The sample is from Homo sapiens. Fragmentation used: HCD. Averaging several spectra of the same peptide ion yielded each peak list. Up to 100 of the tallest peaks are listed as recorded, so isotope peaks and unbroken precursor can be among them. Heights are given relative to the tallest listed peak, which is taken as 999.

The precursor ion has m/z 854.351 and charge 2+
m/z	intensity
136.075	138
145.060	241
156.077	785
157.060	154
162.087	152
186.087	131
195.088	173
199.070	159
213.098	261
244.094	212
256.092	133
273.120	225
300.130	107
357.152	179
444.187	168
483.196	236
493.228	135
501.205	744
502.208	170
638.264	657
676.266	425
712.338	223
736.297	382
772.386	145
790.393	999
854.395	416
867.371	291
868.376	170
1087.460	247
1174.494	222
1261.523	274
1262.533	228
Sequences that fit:
1. SSSGQSSGYTQHGSGSGH, 99%
Calculated monoisotopic mass: 1706.6881 Da | Matched intensity: 65% | Backbone bonds with an ion: 11 of 17
Annotation: y1+ 156.077, y6+ 501.205, y7+ 638.264, y9+ 867.371, y13+ 1261.523, y2+ 213.098, y11+ 1087.460, internal SG 145.060, y6-H2O+ 483.196, y13+ iso1 1262.533, internal SGQ 273.120, y12+ 1174.494, b3-H2O+ 244.094, y4+ 357.152, y2-H2O+ 195.088, y6+ iso1 502.208, y9+ iso1 868.376, y5+ 444.187, b2-H2O+ 157.060, Y immonium 136.075, internal GQ 186.087, y3+ 300.130